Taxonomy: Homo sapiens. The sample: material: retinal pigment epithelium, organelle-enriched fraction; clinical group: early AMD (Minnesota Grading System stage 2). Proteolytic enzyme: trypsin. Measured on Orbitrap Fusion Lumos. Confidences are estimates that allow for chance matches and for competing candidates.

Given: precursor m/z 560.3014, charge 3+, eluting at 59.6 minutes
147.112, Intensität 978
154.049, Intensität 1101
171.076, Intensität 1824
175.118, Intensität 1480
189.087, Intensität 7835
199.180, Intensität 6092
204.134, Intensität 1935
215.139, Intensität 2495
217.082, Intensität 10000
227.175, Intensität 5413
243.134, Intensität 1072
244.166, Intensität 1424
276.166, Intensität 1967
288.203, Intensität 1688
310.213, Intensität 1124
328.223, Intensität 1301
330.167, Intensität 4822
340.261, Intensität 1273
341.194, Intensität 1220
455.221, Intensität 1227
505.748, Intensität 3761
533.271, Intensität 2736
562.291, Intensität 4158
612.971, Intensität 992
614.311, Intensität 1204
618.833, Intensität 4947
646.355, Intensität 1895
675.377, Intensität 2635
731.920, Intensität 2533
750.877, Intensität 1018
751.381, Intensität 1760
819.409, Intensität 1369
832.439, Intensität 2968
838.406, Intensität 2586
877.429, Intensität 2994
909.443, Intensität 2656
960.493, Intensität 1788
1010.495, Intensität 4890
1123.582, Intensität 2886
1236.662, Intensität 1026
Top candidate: SELIILTASHC[+57.0215]LHGK
Confidence in the match: 0.99
Also possible: none close
Modified residues: carbamidomethylation on C11 | Molecular formula: C73H123N21O22S | Monoisotopic mass: 1677.8872 Da | Precursor error: -2.9 ppm | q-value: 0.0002 | Protein's organism: Homo sapiens | Observed mass: 1677.882 Da | Cleavage: one end was not made by the enzyme
Interpreted peaks:
147.112, Intensität 978 "y1"
154.049, Intensität 1101 "unassigned"
171.076, Intensität 1824 "unassigned"
175.118, Intensität 1480 "unassigned"
189.087, Intensität 7835 "a2"
199.180, Intensität 6092 "internal LI-28"
204.134, Intensität 1935 "y2"
215.139, Intensität 2495 "internal LT"
217.082, Intensität 10000 "b2"
227.175, Intensität 5413 "internal LI"
243.134, Intensität 1072 "internal EL"
244.166, Intensität 1424 "unassigned"
276.166, Intensität 1967 "unassigned"
288.203, Intensität 1688 "unassigned"
310.213, Intensität 1124 "internal ILT-18"
328.223, Intensität 1301 "internal ILT"
330.167, Intensität 4822 "b3"
340.261, Intensität 1273 "internal LII"
341.194, Intensität 1220 "y3"
455.221, Intensität 1227 "y8^2"
505.748, Intensität 3761 "y9^2"
533.271, Intensität 2736 "unassigned"
562.291, Intensität 4158 "y10^2"
612.971, Intensität 992 "unassigned"
614.311, Intensität 1204 "y5"
618.833, Intensität 4947 "y11^2"
646.355, Intensität 1895 "unassigned"
675.377, Intensität 2635 "y12^2"
731.920, Intensität 2533 "y13^2"
750.877, Intensität 1018 "unassigned"
751.381, Intensität 1760 "y6"
819.409, Intensität 1369 "unassigned"
832.439, Intensität 2968 "unassigned"
838.406, Intensität 2586 "y7"
877.429, Intensität 2994 "unassigned"
909.443, Intensität 2656 "y8"
960.493, Intensität 1788 "unassigned"
1010.495, Intensität 4890 "y9"
1123.582, Intensität 2886 "y10"
1236.662, Intensität 1026 "y11"